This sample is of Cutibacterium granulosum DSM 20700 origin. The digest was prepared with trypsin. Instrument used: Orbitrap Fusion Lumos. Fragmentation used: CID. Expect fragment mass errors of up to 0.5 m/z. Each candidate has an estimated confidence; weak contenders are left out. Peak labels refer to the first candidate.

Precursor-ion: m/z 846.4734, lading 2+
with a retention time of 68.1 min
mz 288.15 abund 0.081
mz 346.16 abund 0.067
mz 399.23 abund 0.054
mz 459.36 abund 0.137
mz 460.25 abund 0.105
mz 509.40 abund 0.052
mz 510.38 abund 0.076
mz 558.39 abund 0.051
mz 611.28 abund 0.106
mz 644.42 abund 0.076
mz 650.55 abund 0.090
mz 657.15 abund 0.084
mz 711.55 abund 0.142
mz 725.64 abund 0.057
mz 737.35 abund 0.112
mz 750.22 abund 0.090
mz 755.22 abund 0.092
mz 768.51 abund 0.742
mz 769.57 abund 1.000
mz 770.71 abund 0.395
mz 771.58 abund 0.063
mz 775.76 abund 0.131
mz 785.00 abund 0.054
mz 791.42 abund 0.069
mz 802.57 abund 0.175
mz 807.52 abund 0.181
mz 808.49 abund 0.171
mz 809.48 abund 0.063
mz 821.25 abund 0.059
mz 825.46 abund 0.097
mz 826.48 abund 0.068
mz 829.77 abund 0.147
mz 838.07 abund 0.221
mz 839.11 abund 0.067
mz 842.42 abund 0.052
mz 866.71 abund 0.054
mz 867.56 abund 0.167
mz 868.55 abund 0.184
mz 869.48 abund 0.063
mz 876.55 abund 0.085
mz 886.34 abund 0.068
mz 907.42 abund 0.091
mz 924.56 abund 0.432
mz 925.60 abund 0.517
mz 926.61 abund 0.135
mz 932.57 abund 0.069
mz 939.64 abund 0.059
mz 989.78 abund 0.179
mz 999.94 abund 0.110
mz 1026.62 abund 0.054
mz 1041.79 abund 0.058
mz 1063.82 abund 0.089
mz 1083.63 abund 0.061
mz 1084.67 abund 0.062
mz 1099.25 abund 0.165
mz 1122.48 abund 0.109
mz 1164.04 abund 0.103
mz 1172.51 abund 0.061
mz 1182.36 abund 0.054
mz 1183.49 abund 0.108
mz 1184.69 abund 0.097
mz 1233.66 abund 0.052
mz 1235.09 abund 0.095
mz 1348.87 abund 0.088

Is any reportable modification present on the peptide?
The answer is yes: cyclisation to pyroglutamate on the N-terminus.

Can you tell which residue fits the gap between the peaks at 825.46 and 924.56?
Subtraction gives 99.10, which matches the residue mass of valine (V) (99.07).

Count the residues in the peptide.
A total of 17 residues.

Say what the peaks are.
| m/z | ion |
|---|---|
| 768.51 | y7 |
| 924.56 | b10 |
| 807.52 | b9-H2O |
| 867.56 | y8 |
| 459.36 | y4 |
| 737.35 | b8-NH3 |
| 1183.49 | y12 |
| 1184.69 | y12+i |
| 825.46 | b9 |
| 907.42 | b10-NH3 |
| 346.16 | y3 |
| 1233.66 | b13 |
| 509.40 | b5 |
| 558.39 | y5 |

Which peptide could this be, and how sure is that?
(pyro)-QAVVQTGSAVPLVLGNR (almost certain)

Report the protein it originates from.
Multifunctional fusion protein (cpfC, U1EYM2), residues 111 to 127; it is shared, with other genes numbering 1.

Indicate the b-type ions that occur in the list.
b5, b9, b10 and b13.